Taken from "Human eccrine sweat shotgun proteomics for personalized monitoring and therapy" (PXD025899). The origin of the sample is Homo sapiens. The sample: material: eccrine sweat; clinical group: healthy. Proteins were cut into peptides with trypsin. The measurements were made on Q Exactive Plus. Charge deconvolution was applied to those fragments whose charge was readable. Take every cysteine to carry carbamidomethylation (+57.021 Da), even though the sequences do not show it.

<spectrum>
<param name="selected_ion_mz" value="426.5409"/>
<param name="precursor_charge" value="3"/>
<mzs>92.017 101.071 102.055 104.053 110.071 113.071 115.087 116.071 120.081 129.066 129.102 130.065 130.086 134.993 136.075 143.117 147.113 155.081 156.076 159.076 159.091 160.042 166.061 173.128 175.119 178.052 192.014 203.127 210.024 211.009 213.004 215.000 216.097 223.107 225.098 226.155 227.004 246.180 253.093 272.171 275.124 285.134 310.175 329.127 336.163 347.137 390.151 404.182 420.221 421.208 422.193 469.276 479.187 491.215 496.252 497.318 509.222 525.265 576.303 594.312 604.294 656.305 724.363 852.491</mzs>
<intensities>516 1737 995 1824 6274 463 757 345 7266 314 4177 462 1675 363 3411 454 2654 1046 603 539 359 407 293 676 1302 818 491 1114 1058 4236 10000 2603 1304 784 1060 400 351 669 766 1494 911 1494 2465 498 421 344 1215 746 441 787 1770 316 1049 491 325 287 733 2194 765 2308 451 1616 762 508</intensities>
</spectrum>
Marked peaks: 147.113 y1 | 310.175 y2 | 525.265 y4 | 656.305 y5 | 285.134 b2 | 422.193 b3 | 509.222 b4 | 129.102 y1-18 | 130.086 y1-17 | 420.221 y3-18 | 421.208 y3-17 | 404.182 b3-18 | 491.215 b4-18 | 604.294 b5-18 | 216.097 internal SQ | 225.098 internal HS | 275.124 internal HH | 329.127 internal MSQ-18 | 347.137 internal MSQ | 101.071 imm. Q | 104.053 imm. M | 110.071 imm. H | 120.081 imm. F | 136.075 imm. Y
Peptide call: FHHSIMSQYK - almost certain
Mass error: -1.1 ppm; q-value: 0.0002; Taxon: Homo sapiens; Precursor neutral mass: 1276.601 Da; Peptide ends: one end was not made by the enzyme